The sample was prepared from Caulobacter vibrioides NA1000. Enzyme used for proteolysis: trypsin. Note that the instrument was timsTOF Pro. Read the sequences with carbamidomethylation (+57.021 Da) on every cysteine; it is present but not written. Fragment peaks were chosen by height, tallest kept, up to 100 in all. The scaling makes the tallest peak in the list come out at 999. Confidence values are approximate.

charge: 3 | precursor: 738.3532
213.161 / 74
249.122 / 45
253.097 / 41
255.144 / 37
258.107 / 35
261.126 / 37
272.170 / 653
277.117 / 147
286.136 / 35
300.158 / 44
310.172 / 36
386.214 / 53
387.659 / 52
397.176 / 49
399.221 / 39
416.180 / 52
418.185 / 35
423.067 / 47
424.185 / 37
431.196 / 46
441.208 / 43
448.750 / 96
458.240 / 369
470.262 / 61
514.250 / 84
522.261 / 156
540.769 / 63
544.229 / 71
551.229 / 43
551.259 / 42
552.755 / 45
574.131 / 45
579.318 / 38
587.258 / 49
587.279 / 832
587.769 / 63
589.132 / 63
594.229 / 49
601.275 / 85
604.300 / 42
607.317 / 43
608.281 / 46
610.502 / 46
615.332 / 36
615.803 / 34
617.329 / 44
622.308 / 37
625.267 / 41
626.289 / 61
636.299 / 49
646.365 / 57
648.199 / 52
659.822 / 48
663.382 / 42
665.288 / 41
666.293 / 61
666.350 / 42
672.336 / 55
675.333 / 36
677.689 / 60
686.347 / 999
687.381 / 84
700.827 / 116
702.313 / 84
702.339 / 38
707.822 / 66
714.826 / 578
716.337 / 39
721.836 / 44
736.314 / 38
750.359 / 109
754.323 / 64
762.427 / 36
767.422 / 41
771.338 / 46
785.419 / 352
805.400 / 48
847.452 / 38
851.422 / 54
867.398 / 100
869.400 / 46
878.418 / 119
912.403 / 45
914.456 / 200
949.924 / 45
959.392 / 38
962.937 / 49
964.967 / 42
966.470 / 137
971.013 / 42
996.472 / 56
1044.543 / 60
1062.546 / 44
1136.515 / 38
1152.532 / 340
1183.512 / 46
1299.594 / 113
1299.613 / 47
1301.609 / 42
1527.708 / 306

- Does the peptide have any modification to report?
  No, there is none to report.

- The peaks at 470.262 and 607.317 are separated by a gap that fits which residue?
  The interval measures 137.055 and matches histidine (H), residue mass 137.059.

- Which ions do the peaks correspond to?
  int(VI) (213.161), int(FE-CO) (249.122), y2-NH3 (255.144), y2 (272.170), int(FE) (277.117), b3 (286.136), int(VEA) (300.158), b4 (399.221), int(FEF) (424.185), y4-NH3 (441.208), y4 (458.240), b5 (470.262), y9-H2O^2 (522.261), y5 (587.279), b6 (607.317), y6 (686.347), b13^2 (714.826), y7 (785.419), b16-H2O^2 (869.400), b16^2 (878.418), y8 (914.456), b11 (1152.532), b12 (1299.594), b14 (1527.708)

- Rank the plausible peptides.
  GEVIAHPDGFEFEVVEADPR (very strong)

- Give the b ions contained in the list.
  b3, b4, b5, b6, b11, b12, b13, b14 and b16.

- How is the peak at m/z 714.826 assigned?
  m/z 714.826: b13^2, the first 13 residues (GEVIAHPDGFEFE), charge 2+.